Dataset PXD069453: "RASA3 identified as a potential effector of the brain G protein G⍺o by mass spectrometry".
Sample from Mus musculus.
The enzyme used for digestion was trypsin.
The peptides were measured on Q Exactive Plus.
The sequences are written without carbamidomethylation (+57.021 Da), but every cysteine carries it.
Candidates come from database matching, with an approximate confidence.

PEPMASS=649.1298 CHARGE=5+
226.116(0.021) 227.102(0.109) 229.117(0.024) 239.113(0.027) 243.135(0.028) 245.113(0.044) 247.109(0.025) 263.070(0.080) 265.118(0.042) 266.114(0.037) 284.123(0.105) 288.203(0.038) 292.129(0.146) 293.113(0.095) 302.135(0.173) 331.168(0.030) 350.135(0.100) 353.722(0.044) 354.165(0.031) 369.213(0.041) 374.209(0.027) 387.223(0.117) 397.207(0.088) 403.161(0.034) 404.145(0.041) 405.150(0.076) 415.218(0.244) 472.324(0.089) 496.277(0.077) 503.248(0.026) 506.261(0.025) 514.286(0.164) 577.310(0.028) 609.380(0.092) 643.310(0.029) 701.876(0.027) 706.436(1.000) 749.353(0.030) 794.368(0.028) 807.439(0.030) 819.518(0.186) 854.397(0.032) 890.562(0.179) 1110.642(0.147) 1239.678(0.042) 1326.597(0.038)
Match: [+42.0106]-TTGIVM[+15.9949]DSGDGVTHTVPIYEGYALPHAILR - long shot
Measured neutral mass: 3240.613 Da
Peak labels: 706.436 [y6], 415.218 [b4], 819.518 [y7], 890.562 [y8], 302.135 [b3], 514.286 [b5], 1110.642 [y10], 292.129 [GYA internal], 387.223 [a4], 227.102 [b2-H2O], 284.123 [b3-H2O], 350.135 [YEG internal], 293.113 [YE internal], 609.380 [y5], 472.324 [y4], 397.207 [b4-H2O], 263.070 [M[+15.9949]D internal], 496.277 [b5-H2O], 245.113 [b2], 353.722 [y6^2], 1239.678 [y11], 265.118 [YE-CO internal], 288.203 [y2], 643.310 [b6-H2O], 239.113 [TH internal], 374.209 [PIY internal], 701.876 [y12^2], 503.248 [PIYE internal], 247.109 [VM[+15.9949] internal]